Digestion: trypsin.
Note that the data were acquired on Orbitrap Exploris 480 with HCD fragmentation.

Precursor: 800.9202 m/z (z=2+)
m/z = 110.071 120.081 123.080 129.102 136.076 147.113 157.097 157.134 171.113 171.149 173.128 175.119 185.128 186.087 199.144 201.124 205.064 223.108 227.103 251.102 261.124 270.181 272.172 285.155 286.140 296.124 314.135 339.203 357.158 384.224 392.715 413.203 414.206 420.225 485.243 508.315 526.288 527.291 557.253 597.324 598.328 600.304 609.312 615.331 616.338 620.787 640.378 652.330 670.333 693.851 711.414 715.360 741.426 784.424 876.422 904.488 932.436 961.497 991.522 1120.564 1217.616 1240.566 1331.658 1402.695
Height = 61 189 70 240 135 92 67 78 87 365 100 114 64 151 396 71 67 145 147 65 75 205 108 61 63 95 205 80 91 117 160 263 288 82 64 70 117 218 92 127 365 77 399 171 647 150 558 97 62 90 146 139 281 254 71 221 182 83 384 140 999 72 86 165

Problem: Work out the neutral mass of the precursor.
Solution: Subtract 1.00728 from the m/z and multiply the result by 2: 1599.826 Da.

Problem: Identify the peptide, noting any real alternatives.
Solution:
- VVANPESYTPGTLPR: 0.99

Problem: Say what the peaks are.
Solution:
- 136.076: immonium Y
- 171.113: VA internal
- 171.149: a2
- 175.119: y1
- 186.087: AN internal
- 199.144: b2
- 223.108: SY-CO internal
- 227.103: PE internal
- 251.102: SY internal
- 270.181: b3
- 272.172: y2
- 285.155: VAN internal
- 296.124: PES-H2O internal
- 314.135: PES internal
- 384.224: b4
- 600.304: y11-H2O^2
- 609.312: y11^2
- 640.378: y6
- 741.426: y7
- 904.488: y8
- 991.522: y9
- 1120.564: y10
- 1217.616: y11
- 1331.658: y12
- 1402.695: y13

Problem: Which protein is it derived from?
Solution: Phosphodiesterase (C0Q91_06050, A0A2A2UMF9, Streptomyces albidoflavus), residues 107 to 121.

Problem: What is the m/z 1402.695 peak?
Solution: The signal at m/z 1402.695 is annotated y13: the last 13 residues (ANPESYTPGTLPR), charge 1+.